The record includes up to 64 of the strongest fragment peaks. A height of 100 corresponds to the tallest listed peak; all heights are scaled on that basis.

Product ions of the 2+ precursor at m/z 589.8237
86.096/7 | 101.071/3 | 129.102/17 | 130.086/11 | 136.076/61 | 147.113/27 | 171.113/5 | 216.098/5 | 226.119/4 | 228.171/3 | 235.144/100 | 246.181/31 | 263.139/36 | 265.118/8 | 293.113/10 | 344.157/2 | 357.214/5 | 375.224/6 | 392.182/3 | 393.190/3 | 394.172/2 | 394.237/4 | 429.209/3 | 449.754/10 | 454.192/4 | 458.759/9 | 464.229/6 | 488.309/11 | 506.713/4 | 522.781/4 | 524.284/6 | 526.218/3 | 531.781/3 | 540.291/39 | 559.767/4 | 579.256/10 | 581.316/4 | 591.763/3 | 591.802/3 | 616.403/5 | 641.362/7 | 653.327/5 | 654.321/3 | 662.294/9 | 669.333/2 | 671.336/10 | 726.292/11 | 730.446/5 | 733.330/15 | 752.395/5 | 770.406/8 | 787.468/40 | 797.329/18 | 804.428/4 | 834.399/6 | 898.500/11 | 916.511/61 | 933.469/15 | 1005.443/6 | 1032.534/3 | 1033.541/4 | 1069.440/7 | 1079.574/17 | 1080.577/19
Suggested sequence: VYEGNKLEVK
ID confidence: 99%
Modifications: none
Formula: C53H87N13O17
Precursor mass error: -1.2 ppm
Explained intensity: 76%
Cleavages seen: 9 of 9
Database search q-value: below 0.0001
Observed mass: 1177.633 Da
Order taken from the database: none
Assignments: {"235.144": "a2", "916.511": "y8", "136.076": "immonium Y", "787.468": "y7", "540.291": "y9²⁺", "263.139": "b2", "246.181": "y2", "147.113": "y1", "1080.577": "y9+i", "1079.574": "y9", "129.102": "y1-H2O", "933.469": "b8", "898.500": "y8-H2O", "130.086": "y1-NH3", "488.309": "y4", "449.754": "y8-H2O²⁺", "293.113": "int. YE", "458.759": "y8²⁺", "265.118": "int. YE-CO", "86.096": "immonium L/I", "375.224": "y3", "357.214": "y3-H2O", "730.446": "y6", "616.403": "y5", "804.428": "b7", "394.237": "y7²⁺", "581.316": "precursor-NH3²⁺", "429.209": "int. EGNK", "531.781": "y9-NH3²⁺", "228.171": "y2-H2O", "392.182": "b3", "1032.534": "b9"}

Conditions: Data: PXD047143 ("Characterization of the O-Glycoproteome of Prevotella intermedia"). The sample derives from Prevotella intermedia ATCC 25611 = DSM 20706. Protease used: trypsin. MS instrument: Orbitrap Fusion Lumos.